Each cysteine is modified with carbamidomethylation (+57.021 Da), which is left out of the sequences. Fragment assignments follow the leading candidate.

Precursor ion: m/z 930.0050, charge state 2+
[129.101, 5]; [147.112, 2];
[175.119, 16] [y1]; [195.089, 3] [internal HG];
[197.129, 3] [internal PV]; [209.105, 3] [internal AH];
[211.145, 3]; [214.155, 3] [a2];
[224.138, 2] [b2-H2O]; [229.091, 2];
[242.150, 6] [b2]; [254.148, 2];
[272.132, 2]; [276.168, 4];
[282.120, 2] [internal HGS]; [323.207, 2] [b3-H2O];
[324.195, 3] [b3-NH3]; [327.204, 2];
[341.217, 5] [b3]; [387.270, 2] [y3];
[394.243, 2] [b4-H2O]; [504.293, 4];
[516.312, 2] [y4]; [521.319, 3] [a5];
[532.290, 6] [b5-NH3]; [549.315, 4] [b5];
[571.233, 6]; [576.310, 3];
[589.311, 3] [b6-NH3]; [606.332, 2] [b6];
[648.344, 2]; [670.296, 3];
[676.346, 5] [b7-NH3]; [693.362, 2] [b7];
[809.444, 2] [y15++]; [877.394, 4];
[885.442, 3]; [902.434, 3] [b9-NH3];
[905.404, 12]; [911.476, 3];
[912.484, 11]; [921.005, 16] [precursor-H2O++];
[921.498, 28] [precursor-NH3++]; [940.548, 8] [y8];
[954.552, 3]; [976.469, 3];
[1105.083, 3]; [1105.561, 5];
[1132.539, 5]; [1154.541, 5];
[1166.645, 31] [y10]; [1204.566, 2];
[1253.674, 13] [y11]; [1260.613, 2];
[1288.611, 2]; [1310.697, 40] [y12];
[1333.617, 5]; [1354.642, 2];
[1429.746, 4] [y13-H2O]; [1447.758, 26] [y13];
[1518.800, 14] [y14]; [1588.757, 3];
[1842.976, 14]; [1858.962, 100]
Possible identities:
* QLVAHGSPEPVVEEVLR, probability 99%
Formula: C82H135N23O26 | Theoretical neutral mass: 1857.9949 Da | Mass error: +0.3 ppm | Explained intensity: 54% | Bond coverage: 10 of 16 | Species: Streptomyces rimosus | Residues the ladder does not order: Q1-L2, P8-E9, P10-E13, V15-L16

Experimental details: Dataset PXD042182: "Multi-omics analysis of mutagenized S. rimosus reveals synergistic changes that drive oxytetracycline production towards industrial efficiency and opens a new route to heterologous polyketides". Species of origin: Streptomyces rimosus subsp. rimosus. Digestion was done with trypsin. MS used: Q Exactive HF. These are deconvoluted peaks, so an ion of higher charge, the precursor included, can appear at its 1+ m/z.